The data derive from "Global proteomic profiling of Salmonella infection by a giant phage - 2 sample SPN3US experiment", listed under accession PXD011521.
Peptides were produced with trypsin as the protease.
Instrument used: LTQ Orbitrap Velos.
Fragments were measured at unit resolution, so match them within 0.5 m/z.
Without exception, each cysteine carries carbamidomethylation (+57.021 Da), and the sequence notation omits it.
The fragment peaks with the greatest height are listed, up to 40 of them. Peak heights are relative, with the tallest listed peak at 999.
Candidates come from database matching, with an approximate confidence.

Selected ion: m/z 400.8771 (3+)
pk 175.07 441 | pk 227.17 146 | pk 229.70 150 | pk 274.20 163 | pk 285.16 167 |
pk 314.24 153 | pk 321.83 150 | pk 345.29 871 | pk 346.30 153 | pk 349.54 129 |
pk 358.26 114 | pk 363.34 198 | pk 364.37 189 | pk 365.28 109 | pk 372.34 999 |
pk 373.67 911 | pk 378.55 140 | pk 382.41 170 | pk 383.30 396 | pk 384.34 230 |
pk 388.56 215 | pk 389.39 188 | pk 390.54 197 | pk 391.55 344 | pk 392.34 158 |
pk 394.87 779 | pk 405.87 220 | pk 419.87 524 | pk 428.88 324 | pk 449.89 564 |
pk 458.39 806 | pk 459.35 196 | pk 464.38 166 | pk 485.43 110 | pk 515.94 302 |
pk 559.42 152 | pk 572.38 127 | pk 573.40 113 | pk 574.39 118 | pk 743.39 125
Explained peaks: 175.07 = y1; 274.20 = y2; 345.29 = y3; 458.39 = y4; 229.70 = y4^2+; 559.42 = y5; 285.16 = b2; 321.83 = b5^2+; 743.39 = b6; 372.34 = b6^2+; 428.88 = b7^2+; 464.38 = b8^2+; 363.34 = b6-H2O^2+; 419.87 = b7-H2O^2+; 394.87 = p-H2O^3+; 459.35 = y4 isotope
Candidate peptides:
1. M(ox)HPM(ox)LTIAVR: 0.99
PTMs: oxidation on M1 and oxidation on M4; Mass error: -5.0 ppm; Intensity explained: 53%; Backbone bonds with an ion: 6 of 9; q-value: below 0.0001; Observed mass: 1199.609 Da